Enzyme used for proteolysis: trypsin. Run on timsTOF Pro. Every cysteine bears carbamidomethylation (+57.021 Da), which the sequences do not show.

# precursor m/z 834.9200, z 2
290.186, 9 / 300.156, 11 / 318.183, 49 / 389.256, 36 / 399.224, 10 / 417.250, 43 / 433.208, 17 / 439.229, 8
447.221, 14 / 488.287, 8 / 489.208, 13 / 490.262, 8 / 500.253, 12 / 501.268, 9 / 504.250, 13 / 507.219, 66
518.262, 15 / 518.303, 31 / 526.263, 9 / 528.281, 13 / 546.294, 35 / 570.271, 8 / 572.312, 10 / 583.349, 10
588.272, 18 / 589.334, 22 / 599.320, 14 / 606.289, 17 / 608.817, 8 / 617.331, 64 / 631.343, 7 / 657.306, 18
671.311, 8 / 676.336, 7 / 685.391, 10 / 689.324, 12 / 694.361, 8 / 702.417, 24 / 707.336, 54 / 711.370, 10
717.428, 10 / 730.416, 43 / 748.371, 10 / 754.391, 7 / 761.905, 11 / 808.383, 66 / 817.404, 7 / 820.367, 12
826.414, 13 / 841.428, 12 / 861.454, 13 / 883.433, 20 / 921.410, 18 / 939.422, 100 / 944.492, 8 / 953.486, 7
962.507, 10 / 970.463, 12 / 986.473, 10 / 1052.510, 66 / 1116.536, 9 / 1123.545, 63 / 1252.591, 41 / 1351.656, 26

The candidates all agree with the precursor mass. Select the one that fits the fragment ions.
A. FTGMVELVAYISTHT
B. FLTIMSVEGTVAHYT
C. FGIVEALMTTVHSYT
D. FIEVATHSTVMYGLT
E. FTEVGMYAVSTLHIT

C
How many b and y ions match? 0 for A, 1 for B, 17 for C, 1 for D and 0 for E.

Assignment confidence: secure
Peak identities:
| m/z | ion |
|---|---|
| 290.186 | a3 |
| 300.156 | internal-VEA |
| 318.183 | b3 |
| 389.256 | a4 |
| 399.224 | internal-GIVE |
| 417.250 | b4 |
| 439.229 | internal-TTVH |
| 489.208 | y4-H2O |
| 507.219 | y4 |
| 528.281 | b5-H2O |
| 546.294 | b5 |
| 588.272 | y5-H2O |
| 589.334 | a6 |
| 599.320 | b6-H2O |
| 606.289 | y5 |
| 617.331 | b6 |
| 676.336 | y12^2 |
| 689.324 | y6-H2O |
| 702.417 | a7 |
| 707.336 | y6 |
| 730.416 | b7 |
| 808.383 | y7 |
| 826.414 | prec-NH3^2 |
| 861.454 | b8 |
| 921.410 | y8-H2O |
| 939.422 | y8 |
| 944.492 | b9-H2O |
| 962.507 | b9 |
| 1052.510 | y9 |
| 1123.545 | y10 |
| 1252.591 | y11 |
| 1351.656 | y12 |